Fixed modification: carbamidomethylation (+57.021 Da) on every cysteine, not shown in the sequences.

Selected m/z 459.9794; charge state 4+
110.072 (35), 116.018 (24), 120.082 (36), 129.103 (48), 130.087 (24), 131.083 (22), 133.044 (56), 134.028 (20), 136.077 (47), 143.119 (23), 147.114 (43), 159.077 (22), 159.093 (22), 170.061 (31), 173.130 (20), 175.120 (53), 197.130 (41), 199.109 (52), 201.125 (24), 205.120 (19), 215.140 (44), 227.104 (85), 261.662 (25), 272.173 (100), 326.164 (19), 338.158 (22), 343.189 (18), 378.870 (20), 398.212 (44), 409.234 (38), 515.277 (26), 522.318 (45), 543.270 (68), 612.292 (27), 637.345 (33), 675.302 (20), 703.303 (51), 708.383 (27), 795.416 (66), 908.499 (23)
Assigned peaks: {"175.12": "y1", "272.17": "y2", "409.23": "y3", "205.12": "y3 2+", "522.32": "y4", "261.66": "y4 2+", "637.35": "y5", "708.38": "y6", "795.42": "y7", "398.21": "y7 2+", "908.50": "y8", "378.87": "y10 3+", "343.19": "b2", "543.27": "b4", "703.30": "b5", "326.16": "b2-NH3", "515.28": "a4", "675.30": "a5", "131.08": "int. SA-CO", "159.08": "int. SA", "173.13": "int. IS-CO", "199.11": "int. PE-CO", "201.13": "int. IS", "227.10": "int. PE", "110.07": "imm H", "133.04": "imm C(cam)", "159.09": "imm W"}
Candidates, best first:
* WRAECPEISADLHPR (confident)
PTMs: only the fixed ones
Share of listed intensity explained: 71%
Cleavages seen: 11 of 14
From protein: Alpha-tocopherol transfer protein (TTPA, P49638)
Protein positions: 76-90
Organism: Homo sapiens
Precursor neutral mass: 1835.888 Da
Residues whose order the peaks leave open: W1-R2, A3-E4, P6-E7

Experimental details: The biological source of the sample is Homo sapiens. Recorded for this sample: method: Q Exactive, LC-MS/MS. Enzyme: trypsin. The technique used to fragment the peptides was HCD.